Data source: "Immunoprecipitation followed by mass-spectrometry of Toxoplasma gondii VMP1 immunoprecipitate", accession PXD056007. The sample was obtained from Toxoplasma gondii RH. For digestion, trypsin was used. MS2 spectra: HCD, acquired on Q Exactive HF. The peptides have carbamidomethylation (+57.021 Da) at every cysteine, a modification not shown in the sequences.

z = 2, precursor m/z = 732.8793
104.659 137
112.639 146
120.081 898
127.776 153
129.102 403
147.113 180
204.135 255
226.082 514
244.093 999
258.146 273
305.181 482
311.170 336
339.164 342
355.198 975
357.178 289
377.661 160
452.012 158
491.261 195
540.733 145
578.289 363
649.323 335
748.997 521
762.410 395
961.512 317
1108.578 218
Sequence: ENLFAQLASWTGK
Match confidence: firm
Mods: none; Formula: C67H101N17O20; Precursor mass error: +2.2 ppm; Backbone bonds with an ion: 10 of 12; Precursor neutral mass: 1463.744 Da; Stretches of unproven order: E1-N2, A5-Q6
Explained peaks: 120.081 -> F immonium, 129.102 -> y1-H2O, 147.113 -> y1, 204.135 -> y2, 226.082 -> b2-H2O, 244.093 -> b2, 305.181 -> y3, 339.164 -> b3-H2O, 357.178 -> b3, 491.261 -> y4, 578.289 -> y5, 649.323 -> y6, 762.410 -> y7, 961.512 -> y9, 1108.578 -> y10